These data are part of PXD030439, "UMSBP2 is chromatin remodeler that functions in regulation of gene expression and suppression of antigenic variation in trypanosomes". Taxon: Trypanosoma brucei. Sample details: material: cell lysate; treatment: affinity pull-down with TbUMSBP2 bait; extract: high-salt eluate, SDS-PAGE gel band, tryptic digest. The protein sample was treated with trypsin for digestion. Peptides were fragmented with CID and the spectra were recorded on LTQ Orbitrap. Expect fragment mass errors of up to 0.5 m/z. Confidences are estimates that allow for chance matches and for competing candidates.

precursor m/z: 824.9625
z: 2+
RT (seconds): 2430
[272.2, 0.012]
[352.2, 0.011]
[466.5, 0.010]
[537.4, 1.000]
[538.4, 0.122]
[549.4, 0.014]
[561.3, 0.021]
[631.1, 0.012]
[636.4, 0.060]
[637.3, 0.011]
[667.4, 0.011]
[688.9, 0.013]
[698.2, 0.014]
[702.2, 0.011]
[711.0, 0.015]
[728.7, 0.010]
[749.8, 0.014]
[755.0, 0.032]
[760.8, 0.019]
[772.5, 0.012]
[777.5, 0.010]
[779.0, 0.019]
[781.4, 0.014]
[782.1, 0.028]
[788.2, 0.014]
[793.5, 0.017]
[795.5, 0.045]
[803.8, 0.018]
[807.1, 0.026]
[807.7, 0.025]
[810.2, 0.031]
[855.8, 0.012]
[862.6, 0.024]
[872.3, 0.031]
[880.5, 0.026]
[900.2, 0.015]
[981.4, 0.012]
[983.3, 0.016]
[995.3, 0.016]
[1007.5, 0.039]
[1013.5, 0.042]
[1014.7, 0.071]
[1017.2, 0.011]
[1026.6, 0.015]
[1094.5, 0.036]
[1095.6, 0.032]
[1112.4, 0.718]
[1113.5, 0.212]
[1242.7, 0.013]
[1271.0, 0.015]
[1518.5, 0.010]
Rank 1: EAC[Carbamidomethyl]LVDVLLVPPAPR
Match confidence: 0.99
Theoretical neutral mass: 1647.9018 Da | Mass error: +5.2 ppm | Matched intensity: 73% | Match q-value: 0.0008 | Neutral mass: 1647.910 Da
Peak labels:
- y5, 537.4
- y5 iso1, 538.4
- y6, 636.4
- y6 iso1, 637.3
- y8, 862.6
- b9, 1013.5
- b10-H2O, 1094.5
- b10, 1112.4
- b10 iso1, 1113.5